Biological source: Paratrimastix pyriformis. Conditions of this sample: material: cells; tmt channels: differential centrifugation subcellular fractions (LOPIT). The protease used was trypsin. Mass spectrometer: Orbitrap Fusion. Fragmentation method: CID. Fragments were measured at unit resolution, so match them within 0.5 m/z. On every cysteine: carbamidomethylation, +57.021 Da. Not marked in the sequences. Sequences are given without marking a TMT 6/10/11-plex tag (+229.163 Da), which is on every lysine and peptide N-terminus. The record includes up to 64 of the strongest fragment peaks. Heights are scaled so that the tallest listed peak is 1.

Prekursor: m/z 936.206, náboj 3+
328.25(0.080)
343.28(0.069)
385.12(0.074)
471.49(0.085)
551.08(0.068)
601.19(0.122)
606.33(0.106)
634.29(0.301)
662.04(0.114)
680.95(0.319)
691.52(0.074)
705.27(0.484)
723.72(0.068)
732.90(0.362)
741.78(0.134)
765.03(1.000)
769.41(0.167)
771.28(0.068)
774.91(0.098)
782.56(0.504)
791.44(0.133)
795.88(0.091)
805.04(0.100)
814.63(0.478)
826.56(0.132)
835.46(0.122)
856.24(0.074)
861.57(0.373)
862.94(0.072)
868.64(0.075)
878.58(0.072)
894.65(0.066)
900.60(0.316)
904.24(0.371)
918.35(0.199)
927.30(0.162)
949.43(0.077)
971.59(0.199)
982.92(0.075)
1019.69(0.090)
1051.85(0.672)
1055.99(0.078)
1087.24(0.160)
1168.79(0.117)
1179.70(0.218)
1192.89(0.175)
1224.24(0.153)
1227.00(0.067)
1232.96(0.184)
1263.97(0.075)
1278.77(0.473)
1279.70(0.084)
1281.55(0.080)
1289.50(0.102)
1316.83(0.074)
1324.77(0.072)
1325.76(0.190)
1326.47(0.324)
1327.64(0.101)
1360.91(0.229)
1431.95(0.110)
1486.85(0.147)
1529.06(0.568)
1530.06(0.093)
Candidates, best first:
1. LQYAPFTEVPAPAPAVRPAGPAK [0.99]
Modified residues: only the fixed ones
Explained intensity: 52%
Backbone bonds with an ion: 12 of 22
Protein: Ribonuclease CAF1 (PAPYR_4127, A0ABQ8UKJ9)
Protein positions: 375-397
Organism: Paratrimastix pyriformis
Identified fragments: y14 2+ (765.03), y19 2+ (1051.85), y14 (1529.06), b4 (705.27), y15 2+ (814.63), b9 (1278.77), y12 2+ (680.95), b3 (634.29), y12 (1360.91), b8 (1179.70), y22 2+ (1232.96), y10 (1192.89), y6 (769.41), y20 2+ (1087.24), y21 2+ (1168.79), y13 (1431.95), a3 (606.33), y14 13C (1530.06), b17 2+ (1019.69), b2 (471.49), b9 13C (1279.70), b6 (949.43), y11 (1263.97), b1 (343.28)